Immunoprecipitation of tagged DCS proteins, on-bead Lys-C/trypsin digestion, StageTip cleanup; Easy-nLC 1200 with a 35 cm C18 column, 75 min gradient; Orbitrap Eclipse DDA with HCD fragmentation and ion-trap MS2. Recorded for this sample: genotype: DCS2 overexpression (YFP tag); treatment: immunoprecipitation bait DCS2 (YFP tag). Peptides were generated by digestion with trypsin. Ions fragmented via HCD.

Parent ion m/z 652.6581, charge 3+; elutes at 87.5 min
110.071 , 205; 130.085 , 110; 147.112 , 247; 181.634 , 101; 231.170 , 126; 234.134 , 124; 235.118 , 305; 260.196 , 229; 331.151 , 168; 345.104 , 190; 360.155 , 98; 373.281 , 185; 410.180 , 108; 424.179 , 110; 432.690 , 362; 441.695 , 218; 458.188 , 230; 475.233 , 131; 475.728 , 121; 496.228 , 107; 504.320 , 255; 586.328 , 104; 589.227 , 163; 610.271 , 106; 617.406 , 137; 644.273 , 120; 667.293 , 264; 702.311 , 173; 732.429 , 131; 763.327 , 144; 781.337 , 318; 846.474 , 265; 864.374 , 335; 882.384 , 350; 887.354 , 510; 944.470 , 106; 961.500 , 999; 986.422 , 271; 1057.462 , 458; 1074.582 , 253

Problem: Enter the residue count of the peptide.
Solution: 17 residues in total.

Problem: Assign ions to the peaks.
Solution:
961.500 → y8+
432.690 → b8-H2O++
882.384 → b8+
864.374 → b8-H2O+
781.337 → b7+
235.118 → b2+
846.474 → y7+
667.293 → b6+
504.320 → y4+
1074.582 → y9+
147.112 → y1+
458.188 → int LDND
260.196 → y2+
441.695 → b8++
110.071 → Imm-H
345.104 → int DND
373.281 → y3+
331.151 → b3-H2O+
763.327 → b7-H2O+
617.406 → y5+
732.429 → y6+
644.273 → int PNFNGN
130.085 → y1-NH3+
496.228 → b4+
944.470 → y8-NH3+
610.271 → b5+
360.155 → int DIM

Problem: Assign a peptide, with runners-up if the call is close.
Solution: HPNFNGNTLDNDIMLIK - high, 99%

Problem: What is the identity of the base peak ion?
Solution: The ion at m/z 961.500 is y8+, corresponding to the last 8 residues (DNDIMLIK), charge 1+.

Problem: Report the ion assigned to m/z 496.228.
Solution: The signal at m/z 496.228 is annotated b4+: the first 4 residues (HPNF), charge 1+.

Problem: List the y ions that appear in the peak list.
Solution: y1, y2, y3, y4, y5, y6, y7, y8 and y9.